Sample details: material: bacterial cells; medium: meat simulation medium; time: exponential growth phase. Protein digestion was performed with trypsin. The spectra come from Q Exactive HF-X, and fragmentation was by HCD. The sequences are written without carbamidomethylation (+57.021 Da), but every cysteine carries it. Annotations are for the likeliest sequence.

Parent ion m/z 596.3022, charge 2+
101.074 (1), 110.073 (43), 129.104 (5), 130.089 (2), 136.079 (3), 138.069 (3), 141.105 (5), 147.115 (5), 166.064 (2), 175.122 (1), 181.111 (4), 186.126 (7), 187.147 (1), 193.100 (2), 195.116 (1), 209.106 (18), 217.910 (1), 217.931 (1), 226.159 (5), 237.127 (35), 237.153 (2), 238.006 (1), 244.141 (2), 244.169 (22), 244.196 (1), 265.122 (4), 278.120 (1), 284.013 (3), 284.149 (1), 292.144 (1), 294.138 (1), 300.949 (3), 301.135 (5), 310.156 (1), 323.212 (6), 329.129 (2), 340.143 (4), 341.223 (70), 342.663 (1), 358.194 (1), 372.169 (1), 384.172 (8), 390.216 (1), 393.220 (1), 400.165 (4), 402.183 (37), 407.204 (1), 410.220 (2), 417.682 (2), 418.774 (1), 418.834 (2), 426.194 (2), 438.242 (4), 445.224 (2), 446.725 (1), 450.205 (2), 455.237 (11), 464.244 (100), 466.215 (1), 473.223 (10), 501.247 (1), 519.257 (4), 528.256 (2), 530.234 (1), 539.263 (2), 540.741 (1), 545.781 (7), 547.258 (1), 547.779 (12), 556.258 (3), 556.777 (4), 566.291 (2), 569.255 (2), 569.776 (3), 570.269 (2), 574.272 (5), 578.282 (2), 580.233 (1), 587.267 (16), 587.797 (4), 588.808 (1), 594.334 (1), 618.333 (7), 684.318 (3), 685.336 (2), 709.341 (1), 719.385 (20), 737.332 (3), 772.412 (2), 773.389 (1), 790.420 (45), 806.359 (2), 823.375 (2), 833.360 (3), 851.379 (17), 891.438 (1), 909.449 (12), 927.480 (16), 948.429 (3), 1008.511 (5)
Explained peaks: 147.115 = y1 +K, 244.169 = y2 +P, 341.223 = y3 +P, 618.333 = y5 +YN, 719.385 = y6 +T, 790.420 = y7 +A, 927.480 = y8 +H, 464.244 = y8++, 545.781 = y9++ +Y, 265.122 = b2 +TY, 402.183 = b3 +H, 473.223 = b4 +A, 574.272 = b5 +T, 737.332 = b6 +Y, 851.379 = b7 +N, 426.194 = b7++, 948.429 = b8 +P, 129.104 = y1-H2O, 130.089 = y1-NH3, 226.159 = y2-H2O, 323.212 = y3-H2O, 438.242 = y4-NH3, 772.412 = y7-H2O, 773.389 = y7-NH3, 455.237 = y8-H2O++, 384.172 = b3-H2O, 556.258 = b5-H2O, 417.682 = b7-NH3++, 237.127 = a2, 445.224 = a4, 709.341 = a6, 181.111 = int. HA-CO, 195.116 = int. PP, 209.106 = int. HA, 278.120 = int. YN, 292.144 = int. HAT-H2O, 301.135 = int. YH, 310.156 = int. HAT, 372.169 = int. YHA, 450.205 = int. ATYN, 110.073 = immonium H, 136.079 = immonium Y
Rank 1: TYHATYNPPK
How sure: very high
Alternatives: none in contention
Modified residues: none; Formula: C55H78N14O16; Calculated monoisotopic mass: 1190.5720 Da; Precursor mass error: +14.9 ppm; Intensity explained: 78%; Bonds covered: 9 of 9; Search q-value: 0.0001; Taxon: Brochothrix thermosphacta; Precursor neutral mass: 1190.590 Da